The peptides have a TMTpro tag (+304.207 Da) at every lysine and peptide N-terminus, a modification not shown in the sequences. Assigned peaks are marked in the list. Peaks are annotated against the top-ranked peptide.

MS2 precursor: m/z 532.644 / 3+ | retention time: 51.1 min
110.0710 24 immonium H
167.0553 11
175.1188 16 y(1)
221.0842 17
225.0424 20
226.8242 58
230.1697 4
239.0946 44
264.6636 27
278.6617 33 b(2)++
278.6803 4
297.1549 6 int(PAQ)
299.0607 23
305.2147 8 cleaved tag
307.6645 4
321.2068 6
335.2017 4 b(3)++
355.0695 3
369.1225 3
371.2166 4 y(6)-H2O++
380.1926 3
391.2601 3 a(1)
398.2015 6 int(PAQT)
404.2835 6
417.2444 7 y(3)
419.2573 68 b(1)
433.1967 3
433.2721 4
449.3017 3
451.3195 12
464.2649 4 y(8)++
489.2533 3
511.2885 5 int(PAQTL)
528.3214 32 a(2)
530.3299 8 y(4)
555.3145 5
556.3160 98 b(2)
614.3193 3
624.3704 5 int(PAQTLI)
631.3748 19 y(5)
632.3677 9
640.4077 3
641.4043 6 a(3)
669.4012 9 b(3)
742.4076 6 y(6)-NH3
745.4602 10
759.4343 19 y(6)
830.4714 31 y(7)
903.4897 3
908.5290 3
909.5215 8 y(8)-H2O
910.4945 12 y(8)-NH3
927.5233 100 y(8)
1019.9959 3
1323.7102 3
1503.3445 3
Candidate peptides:
#1 NHIPAQTLIER (99%)
Formula: C64[13C]7H119N19[15N]2O20; Calculated mass: 1594.9116 Da; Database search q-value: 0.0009; Observed mass: 1594.910 Da; Order taken from the database: I9-E10

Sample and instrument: Peptides were generated by digestion with trypsin. The instrument in this experiment was Orbitrap Fusion Lumos.